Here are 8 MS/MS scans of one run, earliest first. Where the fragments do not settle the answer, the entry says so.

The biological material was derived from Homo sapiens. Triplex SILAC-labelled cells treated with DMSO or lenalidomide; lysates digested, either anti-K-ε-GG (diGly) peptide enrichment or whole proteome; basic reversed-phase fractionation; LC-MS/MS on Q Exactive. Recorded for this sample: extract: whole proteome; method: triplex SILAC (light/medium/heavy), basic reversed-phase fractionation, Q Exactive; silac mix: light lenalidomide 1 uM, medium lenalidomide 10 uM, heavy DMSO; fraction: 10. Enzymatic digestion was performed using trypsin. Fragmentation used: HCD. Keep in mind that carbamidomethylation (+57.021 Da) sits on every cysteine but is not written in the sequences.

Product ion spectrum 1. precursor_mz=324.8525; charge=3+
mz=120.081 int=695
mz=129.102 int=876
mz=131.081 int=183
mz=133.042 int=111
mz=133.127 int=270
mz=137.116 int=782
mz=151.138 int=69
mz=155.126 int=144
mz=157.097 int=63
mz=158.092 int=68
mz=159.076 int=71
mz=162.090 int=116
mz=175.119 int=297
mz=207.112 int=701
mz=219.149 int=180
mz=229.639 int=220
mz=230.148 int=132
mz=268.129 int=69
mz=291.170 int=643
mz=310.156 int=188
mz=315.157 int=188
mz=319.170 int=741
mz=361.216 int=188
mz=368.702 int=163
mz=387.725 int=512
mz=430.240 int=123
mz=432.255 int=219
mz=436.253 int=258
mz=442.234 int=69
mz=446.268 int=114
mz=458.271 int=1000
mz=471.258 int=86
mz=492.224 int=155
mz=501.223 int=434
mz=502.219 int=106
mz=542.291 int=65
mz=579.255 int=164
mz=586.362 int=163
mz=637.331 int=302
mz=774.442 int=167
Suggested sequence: TPSTKPSVR - 0.99
Modifications: none; Molecular formula: C41H73N13O14; Calculated mass: 971.5400 Da; Bond coverage: 6 of 8; Protein's organism: Homo sapiens; Observed mass: 971.536 Da; Order taken from the database: S3-T4, S7-V8
Annotated peaks:
- y1, 175.119
- y3, 361.216
- y4, 458.271
- y4^2, 229.639
- y5, 586.362
- y7, 774.442
- y7^2, 387.725
- y8^2, 436.253
- y8^3, 291.170
- y1-NH3, 158.092
- b3-H2O, 268.129

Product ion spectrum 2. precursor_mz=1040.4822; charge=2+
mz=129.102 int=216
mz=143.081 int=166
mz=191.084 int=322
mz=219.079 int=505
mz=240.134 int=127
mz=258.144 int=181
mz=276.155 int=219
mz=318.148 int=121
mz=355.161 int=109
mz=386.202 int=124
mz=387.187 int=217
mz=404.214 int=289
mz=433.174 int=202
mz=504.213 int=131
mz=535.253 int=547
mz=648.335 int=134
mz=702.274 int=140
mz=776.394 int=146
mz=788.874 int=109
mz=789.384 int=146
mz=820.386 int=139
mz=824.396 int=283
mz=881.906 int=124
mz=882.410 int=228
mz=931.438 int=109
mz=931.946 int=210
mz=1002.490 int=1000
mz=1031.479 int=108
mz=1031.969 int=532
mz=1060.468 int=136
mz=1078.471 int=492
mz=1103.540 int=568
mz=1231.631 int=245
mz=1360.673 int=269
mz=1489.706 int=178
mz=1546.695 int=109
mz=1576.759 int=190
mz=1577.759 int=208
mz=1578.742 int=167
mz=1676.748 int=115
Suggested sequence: SMVDASEEKTPEQIMQEK - 0.99
Modifications: none; Molecular formula: C85H142N22O34S2; Calculated mass: 2078.9500 Da; Bond coverage: 14 of 17; Protein's organism: Homo sapiens; Observed mass: 2078.950 Da; Order taken from the database: S1-M2, P11-E12, E17-K18
Annotated peaks:
- y2, 276.155
- y3, 404.214
- y4, 535.253
- y5, 648.335
- y6, 776.394
- y8, 1002.490
- y9, 1103.540
- y10, 1231.631
- y11, 1360.673
- y12, 1489.706
- y13, 1576.759
- y13^2, 788.874
- y14^2, 824.396
- y15^2, 881.906
- y16^2, 931.438
- b2, 219.079
- b3, 318.148
- b4, 433.174
- b5, 504.213
- b10, 1078.471
- b15, 1676.748
- y1-H2O, 129.102
- y2-H2O, 258.144
- y3-H2O, 386.202
- y3-NH3, 387.187
- b7-H2O, 702.274
- b10-H2O, 1060.468
- a2, 191.084
- prec-H2O^2, 1031.479
- prec-NH3^2, 1031.969
- int(PEQ), 355.161
- y15^2 isotope, 882.410
- y16^2 isotope, 931.946
- y13 isotope, 1577.759

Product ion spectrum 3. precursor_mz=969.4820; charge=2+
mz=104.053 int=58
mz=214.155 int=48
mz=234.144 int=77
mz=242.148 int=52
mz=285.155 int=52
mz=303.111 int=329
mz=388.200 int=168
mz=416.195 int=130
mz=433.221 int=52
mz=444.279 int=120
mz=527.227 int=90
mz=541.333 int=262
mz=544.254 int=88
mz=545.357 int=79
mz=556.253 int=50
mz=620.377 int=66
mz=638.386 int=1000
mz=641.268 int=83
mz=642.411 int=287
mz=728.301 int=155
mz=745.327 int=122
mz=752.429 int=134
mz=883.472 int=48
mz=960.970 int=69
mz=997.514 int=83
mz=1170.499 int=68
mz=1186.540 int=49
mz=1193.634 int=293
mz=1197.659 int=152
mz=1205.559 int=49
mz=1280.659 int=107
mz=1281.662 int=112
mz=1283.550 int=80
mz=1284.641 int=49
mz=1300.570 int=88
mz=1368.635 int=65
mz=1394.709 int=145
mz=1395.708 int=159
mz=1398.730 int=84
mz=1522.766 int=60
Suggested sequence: MGNLQNSPVNMNPPPLSK - 0.99
Modifications: none; Molecular formula: C82H136N24O26S2; Calculated mass: 1936.9499 Da; Bond coverage: 12 of 17; Protein's organism: Homo sapiens; Observed mass: 1936.949 Da; Order taken from the database: M1-N3, P8-V9, P15-L16, S17-K18
Annotated peaks:
- y2, 234.144
- y4, 444.279
- y5, 541.333
- y6, 638.386
- y7, 752.429
- y8, 883.472
- y9, 997.514
- y11, 1193.634
- y12, 1280.659
- y13, 1394.709
- y14, 1522.766
- b3, 303.111
- b4, 416.195
- b5, 544.254
- b7, 745.327
- b11, 1186.540
- b12, 1300.570
- y6-H2O, 620.377
- b5-NH3, 527.227
- b6-NH3, 641.268
- b7-NH3, 728.301
- b12-NH3, 1283.550
- a4, 388.200
- prec-NH3^2, 960.970
- int(LQ-CO), 214.155
- int(LQ), 242.148
- int(GNL), 285.155
- int(PVNMN), 556.253
- imm(M), 104.053
- y12 isotope, 1281.662
- y13 isotope, 1395.708

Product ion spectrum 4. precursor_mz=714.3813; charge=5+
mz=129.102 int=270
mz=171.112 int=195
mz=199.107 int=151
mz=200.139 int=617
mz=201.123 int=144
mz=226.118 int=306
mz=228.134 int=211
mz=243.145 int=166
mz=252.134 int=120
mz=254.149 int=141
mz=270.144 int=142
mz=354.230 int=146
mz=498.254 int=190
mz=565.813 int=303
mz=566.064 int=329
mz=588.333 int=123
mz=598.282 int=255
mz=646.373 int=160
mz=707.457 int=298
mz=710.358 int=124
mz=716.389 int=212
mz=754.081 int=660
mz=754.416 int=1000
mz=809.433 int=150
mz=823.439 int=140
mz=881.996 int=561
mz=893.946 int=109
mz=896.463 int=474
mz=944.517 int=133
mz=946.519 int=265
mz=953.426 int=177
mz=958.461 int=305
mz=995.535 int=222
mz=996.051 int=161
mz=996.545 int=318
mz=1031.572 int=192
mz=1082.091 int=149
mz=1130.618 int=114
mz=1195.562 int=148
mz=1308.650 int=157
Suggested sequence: NKPQQNLQEDLPTAVEPLMEVTKQEPPKPLR - 0.90
Modifications: none; Molecular formula: C156H259N43O50S; Calculated mass: 3566.8767 Da; Bond coverage: 11 of 30; Protein's organism: Homo sapiens; Observed mass: 3566.870 Da; Order taken from the database: N1-K2, P3-N6, Q8-D10, P17-E25, P26-R31
Annotated peaks:
- y6, 707.457
- y6^2, 354.230
- y15^2, 881.996
- y15^3, 588.333
- y16^2, 946.519
- y17^2, 996.051
- y18^2, 1031.572
- y19^2, 1082.091
- y20^2, 1130.618
- y20^3, 754.081
- b2, 243.145
- b6, 710.358
- b7, 823.439
- b10, 1195.562
- b10^2, 598.282
- b11, 1308.650
- b2-NH3, 226.118
- int(PTA-H2O), 252.134
- int(PTA), 270.144
- int(PTAVE), 498.254
- y20^3 isotope, 754.416
- y17^2 isotope, 996.545

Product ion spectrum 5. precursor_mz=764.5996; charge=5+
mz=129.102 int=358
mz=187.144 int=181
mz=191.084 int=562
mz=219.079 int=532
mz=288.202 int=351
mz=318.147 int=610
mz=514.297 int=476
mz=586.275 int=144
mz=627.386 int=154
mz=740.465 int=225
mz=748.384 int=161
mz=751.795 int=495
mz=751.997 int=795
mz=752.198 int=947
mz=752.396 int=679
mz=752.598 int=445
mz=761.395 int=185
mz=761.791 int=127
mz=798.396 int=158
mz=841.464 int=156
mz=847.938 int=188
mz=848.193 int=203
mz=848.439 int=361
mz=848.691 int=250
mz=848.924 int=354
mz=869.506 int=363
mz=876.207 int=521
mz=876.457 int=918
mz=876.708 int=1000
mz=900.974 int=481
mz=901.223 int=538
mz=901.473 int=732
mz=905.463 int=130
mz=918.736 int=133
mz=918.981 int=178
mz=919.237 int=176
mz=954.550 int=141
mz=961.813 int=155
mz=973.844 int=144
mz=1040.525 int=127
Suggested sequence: M[Oxidation]AVLNEQVKEAEGSSAEYKKEIEELKELLPEIR - 0.60 or other - 0.40
Observed mass: 3817.962 Da
Annotated peaks:
- y2, 288.202
- y4, 514.297
- y5, 627.386
- y6, 740.465
- y7, 869.506
- b2, 219.079
- b3, 318.147
- a2, 191.084
- prec-CH4SO^5, 751.795
- prec-CH4SO^5 isotope, 751.997
- prec-CH4SO^5 2nd isotope, 752.198
- prec-CH4SO^5 3rd isotope, 752.396

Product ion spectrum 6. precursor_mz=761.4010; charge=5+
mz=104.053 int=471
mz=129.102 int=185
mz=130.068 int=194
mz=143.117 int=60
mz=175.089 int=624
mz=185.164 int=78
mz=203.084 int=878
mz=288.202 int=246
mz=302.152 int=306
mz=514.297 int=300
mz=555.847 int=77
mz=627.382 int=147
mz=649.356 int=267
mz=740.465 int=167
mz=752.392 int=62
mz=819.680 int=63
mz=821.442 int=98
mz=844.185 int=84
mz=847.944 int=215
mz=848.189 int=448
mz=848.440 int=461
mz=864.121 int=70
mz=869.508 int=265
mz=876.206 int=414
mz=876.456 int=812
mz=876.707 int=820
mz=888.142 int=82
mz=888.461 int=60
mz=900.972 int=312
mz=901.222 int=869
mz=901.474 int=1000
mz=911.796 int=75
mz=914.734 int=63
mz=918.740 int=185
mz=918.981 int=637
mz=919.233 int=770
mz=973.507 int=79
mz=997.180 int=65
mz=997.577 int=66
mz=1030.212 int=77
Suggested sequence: MAVLNEQVKEAEGSSAEYKKEIEELKELLPEIR - 0.90
Modifications: none; Molecular formula: C166H276N42O57S; Calculated mass: 3801.9710 Da; Bond coverage: 10 of 32; Protein's organism: Homo sapiens; Observed mass: 3801.969 Da; Order taken from the database: M1-A2, L4-V8, K9-A11, E12-E24, L25-K26, P30-E31, I32-R33
Annotated peaks:
- y2, 288.202
- y4, 514.297
- y5, 627.382
- y6, 740.465
- y7, 869.508
- y9^2, 555.847
- y22^3, 864.121
- y25^3, 973.507
- b2, 203.084
- b3, 302.152
- a2, 175.089
- imm(M), 104.053

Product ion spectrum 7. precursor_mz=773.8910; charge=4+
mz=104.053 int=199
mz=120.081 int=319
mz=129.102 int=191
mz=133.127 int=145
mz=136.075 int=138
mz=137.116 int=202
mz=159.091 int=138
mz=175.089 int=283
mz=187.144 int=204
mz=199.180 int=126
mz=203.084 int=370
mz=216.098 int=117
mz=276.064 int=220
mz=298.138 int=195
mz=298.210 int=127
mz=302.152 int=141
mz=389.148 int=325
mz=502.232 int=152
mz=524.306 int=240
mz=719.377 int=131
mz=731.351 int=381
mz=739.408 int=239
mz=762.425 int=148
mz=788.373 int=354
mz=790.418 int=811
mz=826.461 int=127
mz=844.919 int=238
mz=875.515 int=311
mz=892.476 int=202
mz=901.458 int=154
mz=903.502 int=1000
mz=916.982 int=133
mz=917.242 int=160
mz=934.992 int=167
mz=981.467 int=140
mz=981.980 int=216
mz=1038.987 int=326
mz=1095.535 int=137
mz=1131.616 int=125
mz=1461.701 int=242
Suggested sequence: LRQFSSALIDCLINPLQEQM[Oxidation]EEWKK - 0.90
Modifications: oxidation on M20; Molecular formula: C136H218N36O42S2; Calculated mass: 3091.5471 Da; Bond coverage: 9 of 24; Protein's organism: Homo sapiens; Observed mass: 3091.535 Da; Order taken from the database: L1-S6, P15-K25
Annotated peaks:
- y11, 1461.701
- y11^2, 731.351
- y12^2, 788.373
- y13^2, 844.919
- y14^2, 901.458
- y15^2, 981.467
- y16^2, 1038.987
- y17^2, 1095.535
- b6, 719.377
- b7, 790.418
- b8, 903.502
- b10, 1131.616
- y1-H2O, 129.102
- a7, 762.425
- int(DC), 276.064
- int(ALI), 298.210
- int(IDC), 389.148
- int(LIDC), 502.232
- imm(M), 104.053
- imm(F), 120.081
- imm(W), 159.091

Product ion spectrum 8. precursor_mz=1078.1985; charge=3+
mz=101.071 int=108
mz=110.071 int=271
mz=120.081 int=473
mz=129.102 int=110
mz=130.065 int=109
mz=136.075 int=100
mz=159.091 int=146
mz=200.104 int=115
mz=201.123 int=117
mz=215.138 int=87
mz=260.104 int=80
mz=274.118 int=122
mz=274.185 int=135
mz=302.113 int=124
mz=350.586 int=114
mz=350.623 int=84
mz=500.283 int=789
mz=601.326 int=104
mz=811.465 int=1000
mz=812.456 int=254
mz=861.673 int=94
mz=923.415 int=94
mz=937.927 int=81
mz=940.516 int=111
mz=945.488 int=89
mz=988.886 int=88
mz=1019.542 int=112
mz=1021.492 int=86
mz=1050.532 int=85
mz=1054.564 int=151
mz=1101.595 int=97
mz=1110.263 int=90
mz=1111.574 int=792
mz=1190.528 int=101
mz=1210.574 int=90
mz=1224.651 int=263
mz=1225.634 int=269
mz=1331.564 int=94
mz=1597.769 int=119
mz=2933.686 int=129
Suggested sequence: DWAGGFLDLKADLQDDTFIGNEPLTPEVR - 0.90
Modifications: none; Molecular formula: C145H218N36O48; Calculated mass: 3231.5724 Da; Bond coverage: 9 of 28; Protein's organism: Homo sapiens; Observed mass: 3231.574 Da; Order taken from the database: D1-W2, A3-F18, P23-L24, P26-E27, V28-R29
Annotated peaks:
- y2, 274.185
- y4, 500.283
- y5, 601.326
- y7, 811.465
- y8, 940.516
- y9, 1054.564
- y10, 1111.574
- y11, 1224.651
- b2, 302.113
- y18-NH3^2, 1021.492
- a2, 274.118
- int(LT), 215.138
- imm(Q), 101.071
- imm(F), 120.081
- imm(W), 159.091